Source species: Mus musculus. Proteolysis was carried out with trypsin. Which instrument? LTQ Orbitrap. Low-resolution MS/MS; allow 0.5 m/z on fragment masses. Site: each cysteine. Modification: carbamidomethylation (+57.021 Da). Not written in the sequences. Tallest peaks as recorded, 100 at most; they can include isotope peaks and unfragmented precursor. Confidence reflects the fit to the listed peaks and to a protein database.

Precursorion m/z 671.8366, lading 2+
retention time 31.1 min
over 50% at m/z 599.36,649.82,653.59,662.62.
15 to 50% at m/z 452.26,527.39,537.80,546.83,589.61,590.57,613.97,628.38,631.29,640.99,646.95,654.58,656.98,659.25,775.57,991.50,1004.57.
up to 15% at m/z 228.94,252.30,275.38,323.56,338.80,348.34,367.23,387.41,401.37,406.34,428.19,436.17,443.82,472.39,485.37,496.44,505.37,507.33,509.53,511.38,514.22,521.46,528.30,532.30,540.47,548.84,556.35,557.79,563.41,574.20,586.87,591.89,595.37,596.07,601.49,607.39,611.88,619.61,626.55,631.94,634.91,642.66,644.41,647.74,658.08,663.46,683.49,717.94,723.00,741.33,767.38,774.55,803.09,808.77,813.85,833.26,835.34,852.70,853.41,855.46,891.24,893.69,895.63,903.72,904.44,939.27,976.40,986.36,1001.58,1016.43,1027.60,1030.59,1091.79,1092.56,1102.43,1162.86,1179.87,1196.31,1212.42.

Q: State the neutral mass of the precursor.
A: 1341.659 Da, where the mass equals 2 times (m/z − 1.00728).

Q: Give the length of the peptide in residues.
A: A total of 12 residues.

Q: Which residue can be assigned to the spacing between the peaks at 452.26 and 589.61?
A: The gap comes to 137.35. The residue that fits is histidine (H), residue mass 137.06.

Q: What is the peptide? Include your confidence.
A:
1. YSTSEVSHLSAR[Label:13C(6)] (99%)

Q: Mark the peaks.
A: p-18^2 (662.62), y(7) (775.57), b(9) (1004.57), y(9) (991.50), y(4) (452.26), y(5) (589.61), y(8) (904.44), y(9)^2 (496.44), y(2) (252.30)